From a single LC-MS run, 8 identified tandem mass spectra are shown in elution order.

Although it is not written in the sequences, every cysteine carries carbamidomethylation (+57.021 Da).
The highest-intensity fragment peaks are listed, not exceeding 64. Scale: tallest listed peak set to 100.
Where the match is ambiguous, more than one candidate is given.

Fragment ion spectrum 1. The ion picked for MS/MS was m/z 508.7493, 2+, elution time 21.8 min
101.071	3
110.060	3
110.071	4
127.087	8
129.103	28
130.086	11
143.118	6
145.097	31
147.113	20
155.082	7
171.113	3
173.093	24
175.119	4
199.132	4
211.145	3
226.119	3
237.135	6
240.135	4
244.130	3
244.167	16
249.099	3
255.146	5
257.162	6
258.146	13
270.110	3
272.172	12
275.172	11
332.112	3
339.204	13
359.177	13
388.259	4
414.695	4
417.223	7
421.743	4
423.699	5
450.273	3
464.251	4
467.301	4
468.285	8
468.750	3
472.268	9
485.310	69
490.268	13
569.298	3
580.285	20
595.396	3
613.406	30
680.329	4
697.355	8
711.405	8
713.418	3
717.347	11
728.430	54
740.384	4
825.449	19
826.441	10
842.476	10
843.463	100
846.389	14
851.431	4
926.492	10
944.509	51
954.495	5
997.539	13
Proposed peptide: AVEHYQGGR
Chance of being right: 90%
Elemental formula: C43H65N15O14; Precursor mass error: +0.5 ppm; Matched intensity: 12%
Assignments:
101.071	3 [immonium Q]
110.060	3 [unknown]
110.071	4 [immonium H]
127.087	8 [unknown]
129.103	28 [unknown]
130.086	11 [unknown]
143.118	6 [a2]
145.097	31 [unknown]
147.113	20 [unknown]
155.082	7 [unknown]
171.113	3 [b2]
173.093	24 [unknown]
175.119	4 [y1]
199.132	4 [unknown]
211.145	3 [unknown]
226.119	3 [unknown]
237.135	6 [unknown]
240.135	4 [unknown]
244.130	3 [unknown]
244.167	16 [unknown]
249.099	3 [unknown]
255.146	5 [unknown]
257.162	6 [unknown]
258.146	13 [unknown]
270.110	3 [unknown]
272.172	12 [unknown]
275.172	11 [unknown]
332.112	3 [unknown]
339.204	13 [unknown]
359.177	13 [y6++]
388.259	4 [unknown]
414.695	4 [y7-H2O++]
417.223	7 [y4]
421.743	4 [unknown]
423.699	5 [y7++]
450.273	3 [unknown]
464.251	4 [unknown]
467.301	4 [unknown]
468.285	8 [unknown]
468.750	3 [unknown]
472.268	9 [unknown]
485.310	69 [unknown]
490.268	13 [unknown]
569.298	3 [unknown]
580.285	20 [y5]
595.396	3 [unknown]
613.406	30 [unknown]
680.329	4 [unknown]
697.355	8 [unknown]
711.405	8 [unknown]
713.418	3 [unknown]
717.347	11 [y6]
728.430	54 [unknown]
740.384	4 [unknown]
825.449	19 [unknown]
826.441	10 [unknown]
842.476	10 [unknown]
843.463	100 [unknown]
846.389	14 [y7]
851.431	4 [unknown]
926.492	10 [unknown]
944.509	51 [unknown]
954.495	5 [unknown]
997.539	13 [unknown]

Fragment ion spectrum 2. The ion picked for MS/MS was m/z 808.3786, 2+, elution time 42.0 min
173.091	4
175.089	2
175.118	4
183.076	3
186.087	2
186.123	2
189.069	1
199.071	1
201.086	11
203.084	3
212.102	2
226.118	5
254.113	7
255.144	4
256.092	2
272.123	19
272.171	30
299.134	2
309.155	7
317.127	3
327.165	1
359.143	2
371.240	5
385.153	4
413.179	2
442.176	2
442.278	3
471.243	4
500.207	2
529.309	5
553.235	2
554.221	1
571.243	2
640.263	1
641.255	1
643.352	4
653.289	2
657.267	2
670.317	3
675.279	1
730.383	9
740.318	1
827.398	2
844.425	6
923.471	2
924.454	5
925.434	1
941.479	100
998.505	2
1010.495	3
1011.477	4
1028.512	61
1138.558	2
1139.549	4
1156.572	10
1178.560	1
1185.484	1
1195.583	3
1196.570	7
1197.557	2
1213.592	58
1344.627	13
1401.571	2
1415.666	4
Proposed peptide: EAAMGQSPNSNSAVPR
Chance of being right: 99%
Elemental formula: C64H106N22O25S; Precursor mass error: +0.4 ppm; Matched intensity: 91%
Assignments:
173.091	4 [a2]
175.089	2 [int. AM-CO]
175.118	4 [y1]
183.076	3 [b2-H2O]
186.087	2 [int. GQ]
186.123	2 [unknown]
189.069	1 [int. MG]
199.071	1 [unknown]
201.086	11 [b2]
203.084	3 [int. AM]
212.102	2 [int. PN]
226.118	5 [unknown]
254.113	7 [b3-H2O]
255.144	4 [y2-NH3]
256.092	2 [unknown]
272.123	19 [b3]
272.171	30 [y2]
299.134	2 [int. SPN]
309.155	7 [unknown]
317.127	3 [int. MGQ]
327.165	1 [unknown]
359.143	2 [unknown]
371.240	5 [y3]
385.153	4 [b4-H2O]
413.179	2 [int. PNSN]
442.176	2 [b5-H2O]
442.278	3 [y4]
471.243	4 [y9++]
500.207	2 [int. PNSNS]
529.309	5 [y5]
553.235	2 [unknown]
554.221	1 [unknown]
571.243	2 [int. PNSNSA]
640.263	1 [unknown]
641.255	1 [unknown]
643.352	4 [y6]
653.289	2 [unknown]
657.267	2 [b7-H2O]
670.317	3 [unknown]
675.279	1 [b7]
730.383	9 [y7]
740.318	1 [unknown]
827.398	2 [y8-NH3]
844.425	6 [y8]
923.471	2 [y9-H2O]
924.454	5 [y9-NH3]
925.434	1 [unknown]
941.479	100 [y9]
998.505	2 [unknown]
1010.495	3 [y10-H2O]
1011.477	4 [y10-NH3]
1028.512	61 [y10]
1138.558	2 [y11-H2O]
1139.549	4 [y11-NH3]
1156.572	10 [y11]
1178.560	1 [unknown]
1185.484	1 [unknown]
1195.583	3 [y12-H2O]
1196.570	7 [y12-NH3]
1197.557	2 [unknown]
1213.592	58 [y12]
1344.627	13 [y13]
1401.571	2 [unknown]
1415.666	4 [y14]

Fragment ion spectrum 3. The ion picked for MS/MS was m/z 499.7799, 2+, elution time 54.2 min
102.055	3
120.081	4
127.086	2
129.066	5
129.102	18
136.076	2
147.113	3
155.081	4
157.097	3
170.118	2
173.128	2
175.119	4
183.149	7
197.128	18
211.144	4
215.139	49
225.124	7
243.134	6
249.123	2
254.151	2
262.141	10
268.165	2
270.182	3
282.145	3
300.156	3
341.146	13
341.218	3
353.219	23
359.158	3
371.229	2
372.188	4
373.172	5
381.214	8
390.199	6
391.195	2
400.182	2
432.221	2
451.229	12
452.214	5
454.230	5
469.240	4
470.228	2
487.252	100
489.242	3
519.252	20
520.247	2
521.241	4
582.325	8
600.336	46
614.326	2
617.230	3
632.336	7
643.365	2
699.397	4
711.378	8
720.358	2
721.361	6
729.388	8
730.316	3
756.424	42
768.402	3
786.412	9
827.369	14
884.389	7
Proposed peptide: EIGVLPQDK
Chance of being right: 99%
Elemental formula: C44H75N11O15; Precursor mass error: +0.8 ppm; Matched intensity: 63%
Assignments:
102.055	3 [a1]
120.081	4 [unknown]
127.086	2 [unknown]
129.066	5 [unknown]
129.102	18 [y1-H2O]
136.076	2 [unknown]
147.113	3 [y1]
155.081	4 [unknown]
157.097	3 [int. GV]
170.118	2 [unknown]
173.128	2 [unknown]
175.119	4 [unknown]
183.149	7 [int. LP-CO]
197.128	18 [unknown]
211.144	4 [int. LP]
215.139	49 [a2]
225.124	7 [b2-H2O]
243.134	6 [b2]
249.123	2 [unknown]
254.151	2 [unknown]
262.141	10 [y2]
268.165	2 [unknown]
270.182	3 [int. IGV]
282.145	3 [b3-H2O]
300.156	3 [b3]
341.146	13 [int. PQD]
341.218	3 [unknown]
353.219	23 [unknown]
359.158	3 [unknown]
371.229	2 [unknown]
372.188	4 [y3-H2O]
373.172	5 [y3-NH3]
381.214	8 [b4-H2O]
390.199	6 [y3]
391.195	2 [unknown]
400.182	2 [unknown]
432.221	2 [unknown]
451.229	12 [unknown]
452.214	5 [unknown]
454.230	5 [int. LPQD]
469.240	4 [y4-H2O]
470.228	2 [y4-NH3]
487.252	100 [y4]
489.242	3 [unknown]
519.252	20 [unknown]
520.247	2 [unknown]
521.241	4 [unknown]
582.325	8 [y5-H2O]
600.336	46 [y5]
614.326	2 [unknown]
617.230	3 [unknown]
632.336	7 [unknown]
643.365	2 [unknown]
699.397	4 [unknown]
711.378	8 [unknown]
720.358	2 [unknown]
721.361	6 [unknown]
729.388	8 [unknown]
730.316	3 [unknown]
756.424	42 [y7]
768.402	3 [unknown]
786.412	9 [unknown]
827.369	14 [unknown]
884.389	7 [unknown]

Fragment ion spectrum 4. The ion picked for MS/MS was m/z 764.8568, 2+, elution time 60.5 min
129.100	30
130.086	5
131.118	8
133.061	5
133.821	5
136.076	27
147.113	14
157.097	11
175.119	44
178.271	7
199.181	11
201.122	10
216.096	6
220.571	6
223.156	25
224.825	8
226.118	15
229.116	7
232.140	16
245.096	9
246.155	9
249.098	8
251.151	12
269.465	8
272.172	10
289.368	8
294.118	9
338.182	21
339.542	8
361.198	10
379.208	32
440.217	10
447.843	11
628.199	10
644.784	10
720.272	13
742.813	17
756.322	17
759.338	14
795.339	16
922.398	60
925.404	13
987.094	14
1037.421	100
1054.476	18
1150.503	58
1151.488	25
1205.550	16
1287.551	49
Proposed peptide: LQHIDYYEEYR
Chance of being right: 99%
Elemental formula: C70H97N17O22; Precursor mass error: -0.2 ppm; Matched intensity: 46%
Assignments:
129.100	30 [unknown]
130.086	5 [unknown]
131.118	8 [unknown]
133.061	5 [unknown]
133.821	5 [unknown]
136.076	27 [immonium Y]
147.113	14 [unknown]
157.097	11 [unknown]
175.119	44 [y1]
178.271	7 [unknown]
199.181	11 [unknown]
201.122	10 [int. ID-CO]
216.096	6 [unknown]
220.571	6 [unknown]
223.156	25 [int. HI-CO]
224.825	8 [unknown]
226.118	15 [unknown]
229.116	7 [int. ID]
232.140	16 [unknown]
245.096	9 [unknown]
246.155	9 [unknown]
249.098	8 [unknown]
251.151	12 [int. HI]
269.465	8 [unknown]
272.172	10 [unknown]
289.368	8 [unknown]
294.118	9 [unknown]
338.182	21 [y2]
339.542	8 [unknown]
361.198	10 [b3-H2O]
379.208	32 [b3]
440.217	10 [unknown]
447.843	11 [unknown]
628.199	10 [unknown]
644.784	10 [unknown]
720.272	13 [unknown]
742.813	17 [unknown]
756.322	17 [unknown]
759.338	14 [unknown]
795.339	16 [unknown]
922.398	60 [y6]
925.404	13 [unknown]
987.094	14 [unknown]
1037.421	100 [y7]
1054.476	18 [unknown]
1150.503	58 [y8]
1151.488	25 [unknown]
1205.550	16 [unknown]
1287.551	49 [unknown]

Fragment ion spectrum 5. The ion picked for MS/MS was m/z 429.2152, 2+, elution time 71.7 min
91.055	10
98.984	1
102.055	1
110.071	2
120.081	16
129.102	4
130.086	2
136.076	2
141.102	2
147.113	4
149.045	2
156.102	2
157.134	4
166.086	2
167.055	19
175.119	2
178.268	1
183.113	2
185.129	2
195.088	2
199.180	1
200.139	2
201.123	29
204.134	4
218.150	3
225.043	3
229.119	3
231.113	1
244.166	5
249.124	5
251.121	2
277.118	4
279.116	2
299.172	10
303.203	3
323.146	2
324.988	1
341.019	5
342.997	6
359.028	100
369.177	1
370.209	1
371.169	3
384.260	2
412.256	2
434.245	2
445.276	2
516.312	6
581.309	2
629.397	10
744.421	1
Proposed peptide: FEFMVGK
Chance of being right: 90%
Elemental formula: C41H60N8O10S; Precursor mass error: +0.6 ppm; Matched intensity: 16%
Assignments:
91.055	10 [unknown]
98.984	1 [unknown]
102.055	1 [immonium E]
110.071	2 [unknown]
120.081	16 [immonium F]
129.102	4 [y1-H2O]
130.086	2 [y1-NH3]
136.076	2 [unknown]
141.102	2 [unknown]
147.113	4 [y1]
149.045	2 [unknown]
156.102	2 [unknown]
157.134	4 [unknown]
166.086	2 [unknown]
167.055	19 [unknown]
175.119	2 [unknown]
178.268	1 [unknown]
183.113	2 [unknown]
185.129	2 [unknown]
195.088	2 [unknown]
199.180	1 [unknown]
200.139	2 [unknown]
201.123	29 [unknown]
204.134	4 [y2]
218.150	3 [unknown]
225.043	3 [unknown]
229.119	3 [unknown]
231.113	1 [unknown]
244.166	5 [unknown]
249.124	5 [a2]
251.121	2 [unknown]
277.118	4 [b2]
279.116	2 [unknown]
299.172	10 [unknown]
303.203	3 [y3]
323.146	2 [unknown]
324.988	1 [unknown]
341.019	5 [unknown]
342.997	6 [unknown]
359.028	100 [unknown]
369.177	1 [unknown]
370.209	1 [unknown]
371.169	3 [unknown]
384.260	2 [unknown]
412.256	2 [unknown]
434.245	2 [y4]
445.276	2 [unknown]
516.312	6 [unknown]
581.309	2 [y5]
629.397	10 [unknown]
744.421	1 [unknown]

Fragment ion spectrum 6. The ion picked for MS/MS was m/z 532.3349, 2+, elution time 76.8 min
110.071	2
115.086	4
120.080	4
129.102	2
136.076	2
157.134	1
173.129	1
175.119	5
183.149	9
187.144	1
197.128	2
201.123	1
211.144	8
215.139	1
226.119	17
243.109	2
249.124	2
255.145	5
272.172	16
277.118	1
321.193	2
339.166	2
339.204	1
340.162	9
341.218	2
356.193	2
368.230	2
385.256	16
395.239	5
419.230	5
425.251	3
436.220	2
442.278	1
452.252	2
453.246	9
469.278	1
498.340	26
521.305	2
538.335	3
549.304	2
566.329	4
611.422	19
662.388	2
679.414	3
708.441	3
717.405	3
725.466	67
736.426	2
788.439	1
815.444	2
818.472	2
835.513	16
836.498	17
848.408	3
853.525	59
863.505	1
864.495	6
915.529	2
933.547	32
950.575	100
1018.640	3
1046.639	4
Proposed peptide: LPQNLLLPR
Chance of being right: 99%
Elemental formula: C49H86N14O12; Precursor mass error: +0.3 ppm; Matched intensity: 84%
Assignments:
110.071	2 [unknown]
115.086	4 [unknown]
120.080	4 [unknown]
129.102	2 [unknown]
136.076	2 [unknown]
157.134	1 [unknown]
173.129	1 [unknown]
175.119	5 [y1]
183.149	9 [a2]
187.144	1 [unknown]
197.128	2 [unknown]
201.123	1 [unknown]
211.144	8 [b2]
215.139	1 [unknown]
226.119	17 [int. PQ]
243.109	2 [int. QN]
249.124	2 [unknown]
255.145	5 [y2-NH3]
272.172	16 [y2]
277.118	1 [unknown]
321.193	2 [b3-H2O]
339.166	2 [unknown]
339.204	1 [b3]
340.162	9 [int. PQN]
341.218	2 [int. NLL]
356.193	2 [int. QNL]
368.230	2 [y3-NH3]
385.256	16 [y3]
395.239	5 [unknown]
419.230	5 [unknown]
425.251	3 [a4]
436.220	2 [b4-NH3]
442.278	1 [unknown]
452.252	2 [unknown]
453.246	9 [b4]
469.278	1 [int. QNLL]
498.340	26 [y4]
521.305	2 [unknown]
538.335	3 [a5]
549.304	2 [b5-NH3]
566.329	4 [b5]
611.422	19 [y5]
662.388	2 [b6-NH3]
679.414	3 [b6]
708.441	3 [y6-NH3]
717.405	3 [unknown]
725.466	67 [y6]
736.426	2 [unknown]
788.439	1 [unknown]
815.444	2 [unknown]
818.472	2 [unknown]
835.513	16 [unknown]
836.498	17 [y7-NH3]
848.408	3 [unknown]
853.525	59 [y7]
863.505	1 [unknown]
864.495	6 [unknown]
915.529	2 [unknown]
933.547	32 [y8-NH3]
950.575	100 [y8]
1018.640	3 [unknown]
1046.639	4 [unknown]

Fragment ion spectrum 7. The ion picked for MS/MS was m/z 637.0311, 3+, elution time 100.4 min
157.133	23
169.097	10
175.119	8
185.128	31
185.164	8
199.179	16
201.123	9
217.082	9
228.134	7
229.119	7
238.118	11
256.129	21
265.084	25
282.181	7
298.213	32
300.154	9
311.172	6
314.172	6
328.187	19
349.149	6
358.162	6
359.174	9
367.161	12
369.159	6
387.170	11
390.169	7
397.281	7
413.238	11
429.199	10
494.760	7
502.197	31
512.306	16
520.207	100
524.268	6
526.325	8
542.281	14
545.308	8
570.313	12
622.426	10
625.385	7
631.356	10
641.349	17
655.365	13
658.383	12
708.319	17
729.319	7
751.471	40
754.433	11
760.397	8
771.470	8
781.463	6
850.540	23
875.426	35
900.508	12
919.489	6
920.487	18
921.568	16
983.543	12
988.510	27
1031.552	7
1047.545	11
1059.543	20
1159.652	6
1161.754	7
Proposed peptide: KPLLGLEVALDESHFLK
Chance of being right: 90%
Elemental formula: C89H145N21O25; Precursor mass error: -0.3 ppm; Matched intensity: 24%
Assignments:
157.133	23 [unknown]
169.097	10 [unknown]
175.119	8 [unknown]
185.128	31 [unknown]
185.164	8 [unknown]
199.179	16 [unknown]
201.123	9 [unknown]
217.082	9 [unknown]
228.134	7 [unknown]
229.119	7 [unknown]
238.118	11 [unknown]
256.129	21 [unknown]
265.084	25 [unknown]
282.181	7 [unknown]
298.213	32 [unknown]
300.154	9 [int. GLE]
311.172	6 [unknown]
314.172	6 [unknown]
328.187	19 [unknown]
349.149	6 [unknown]
358.162	6 [int. LDE]
359.174	9 [unknown]
367.161	12 [unknown]
369.159	6 [unknown]
387.170	11 [unknown]
390.169	7 [unknown]
397.281	7 [int. LLGL]
413.238	11 [int. LGLE]
429.199	10 [int. ALDE]
494.760	7 [y8++]
502.197	31 [unknown]
512.306	16 [unknown]
520.207	100 [unknown]
524.268	6 [unknown]
526.325	8 [unknown]
542.281	14 [unknown]
545.308	8 [unknown]
570.313	12 [unknown]
622.426	10 [b6]
625.385	7 [unknown]
631.356	10 [y5]
641.349	17 [unknown]
655.365	13 [unknown]
658.383	12 [unknown]
708.319	17 [unknown]
729.319	7 [unknown]
751.471	40 [b7]
754.433	11 [unknown]
760.397	8 [y6]
771.470	8 [unknown]
781.463	6 [unknown]
850.540	23 [b8]
875.426	35 [y7]
900.508	12 [unknown]
919.489	6 [unknown]
920.487	18 [unknown]
921.568	16 [unknown]
983.543	12 [unknown]
988.510	27 [y8]
1031.552	7 [unknown]
1047.545	11 [unknown]
1059.543	20 [y9]
1159.652	6 [unknown]
1161.754	7 [unknown]

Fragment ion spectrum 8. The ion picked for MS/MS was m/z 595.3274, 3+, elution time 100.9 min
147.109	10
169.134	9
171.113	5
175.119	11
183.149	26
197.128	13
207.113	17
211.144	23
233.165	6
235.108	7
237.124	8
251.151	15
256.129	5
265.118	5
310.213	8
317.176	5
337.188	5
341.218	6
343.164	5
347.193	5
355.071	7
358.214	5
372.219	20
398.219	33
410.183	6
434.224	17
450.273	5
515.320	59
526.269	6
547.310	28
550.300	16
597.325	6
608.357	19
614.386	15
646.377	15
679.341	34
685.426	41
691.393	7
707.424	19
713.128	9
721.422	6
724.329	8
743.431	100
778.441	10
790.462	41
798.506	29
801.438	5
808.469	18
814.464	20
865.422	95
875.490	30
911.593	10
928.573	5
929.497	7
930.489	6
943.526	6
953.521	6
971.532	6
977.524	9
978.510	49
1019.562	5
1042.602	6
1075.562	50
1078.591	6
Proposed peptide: AYFTSATMIIAVPTGIK
Chance of being right: 90%
Elemental formula: C83H134N18O23S; Precursor mass error: +0.8 ppm; Matched intensity: 17%
Assignments:
147.109	10 [unknown]
169.134	9 [unknown]
171.113	5 [unknown]
175.119	11 [unknown]
183.149	26 [unknown]
197.128	13 [unknown]
207.113	17 [a2]
211.144	23 [unknown]
233.165	6 [unknown]
235.108	7 [b2]
237.124	8 [unknown]
251.151	15 [unknown]
256.129	5 [unknown]
265.118	5 [unknown]
310.213	8 [unknown]
317.176	5 [unknown]
337.188	5 [unknown]
341.218	6 [unknown]
343.164	5 [unknown]
347.193	5 [unknown]
355.071	7 [unknown]
358.214	5 [unknown]
372.219	20 [unknown]
398.219	33 [unknown]
410.183	6 [unknown]
434.224	17 [unknown]
450.273	5 [unknown]
515.320	59 [y5]
526.269	6 [unknown]
547.310	28 [unknown]
550.300	16 [unknown]
597.325	6 [unknown]
608.357	19 [unknown]
614.386	15 [y6]
646.377	15 [unknown]
679.341	34 [unknown]
685.426	41 [y7]
691.393	7 [unknown]
707.424	19 [unknown]
713.128	9 [unknown]
721.422	6 [unknown]
724.329	8 [b7-H2O]
743.431	100 [unknown]
778.441	10 [unknown]
790.462	41 [unknown]
798.506	29 [y8]
801.438	5 [unknown]
808.469	18 [unknown]
814.464	20 [unknown]
865.422	95 [unknown]
875.490	30 [unknown]
911.593	10 [y9]
928.573	5 [unknown]
929.497	7 [unknown]
930.489	6 [unknown]
943.526	6 [unknown]
953.521	6 [unknown]
971.532	6 [unknown]
977.524	9 [unknown]
978.510	49 [unknown]
1019.562	5 [unknown]
1042.602	6 [unknown]
1075.562	50 [unknown]
1078.591	6 [unknown]
Probable co-eluting peptide: IHFPLVTYAPVISAEK (3+, m/z 595.67): 251.151 b2, 347.193 y3, 398.219 b3, 434.224 y4, 547.310 y5, 608.357 b5, 646.377 y6, 707.424 b6, 743.431 y7, 808.469 b7, 814.464 y8, 971.532 b8

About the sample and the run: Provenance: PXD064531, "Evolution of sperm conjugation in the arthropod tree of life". Recorded for this sample: organism: Cuerna striata; material: spermatostyles (pooled from several males); extract: SDS-PAGE gel slice, in-gel tryptic digest; fraction: gel slice 2. The digestion used trypsin. Which instrument? Orbitrap Fusion Lumos.